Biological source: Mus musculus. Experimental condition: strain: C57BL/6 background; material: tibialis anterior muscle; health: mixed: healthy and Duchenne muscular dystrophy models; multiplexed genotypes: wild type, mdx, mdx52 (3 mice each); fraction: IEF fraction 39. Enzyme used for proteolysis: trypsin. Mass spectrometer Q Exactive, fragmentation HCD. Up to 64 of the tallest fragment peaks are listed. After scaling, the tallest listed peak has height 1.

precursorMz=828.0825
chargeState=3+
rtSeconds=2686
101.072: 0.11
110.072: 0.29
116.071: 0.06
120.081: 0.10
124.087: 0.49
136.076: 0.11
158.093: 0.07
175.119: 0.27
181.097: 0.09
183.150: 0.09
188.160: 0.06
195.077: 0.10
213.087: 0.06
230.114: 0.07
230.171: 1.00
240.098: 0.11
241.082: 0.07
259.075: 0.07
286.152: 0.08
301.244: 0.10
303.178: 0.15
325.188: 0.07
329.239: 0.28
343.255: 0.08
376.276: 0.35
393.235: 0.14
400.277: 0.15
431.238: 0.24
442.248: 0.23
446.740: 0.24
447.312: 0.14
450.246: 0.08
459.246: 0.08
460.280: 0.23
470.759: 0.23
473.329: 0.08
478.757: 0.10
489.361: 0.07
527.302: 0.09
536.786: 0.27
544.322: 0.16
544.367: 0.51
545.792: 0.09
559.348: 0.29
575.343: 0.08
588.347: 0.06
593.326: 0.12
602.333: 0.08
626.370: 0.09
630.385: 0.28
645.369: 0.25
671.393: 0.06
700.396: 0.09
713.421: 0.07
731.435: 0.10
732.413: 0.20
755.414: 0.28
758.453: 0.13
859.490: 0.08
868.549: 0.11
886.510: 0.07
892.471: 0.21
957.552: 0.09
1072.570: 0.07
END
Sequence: [TMT6plex]-VMVATQQEM[Oxidation]M[Oxidation]DAQLTLQQR
How sure: 99%
Mods: a TMT 6/10/11-plex tag on the N-terminus, oxidation on M9 and oxidation on M10 | Theoretical neutral mass: 2481.2229 Da | Share of listed intensity explained: 40% | Cleavages seen: 15 of 18 | Protein match: NADH dehydrogenase [ubiquinone] 1 beta subcomplex subunit 7 (Ndufb7, Q9CR61) | Protein's organism: Mus musculus | Observed mass: 2481.226 Da | Order taken from the database: Q7-M10
Matched peaks: {"immonium Q": 101.07, "y1-NH3": 158.09, "y1": 175.12, "intact tag": 230.17, "y2-NH3": 286.15, "a1": 301.24, "y2": 303.18, "b1": 329.24, "y3": 431.24, "b2": 460.28, "y4": 544.32, "b3": 559.35, "b4": 630.39, "y5": 645.37, "b5-H2O": 713.42, "b5": 731.44, "y6": 758.45, "b6": 859.49, "y7": 886.51, "y8": 957.55, "y9": 1072.57}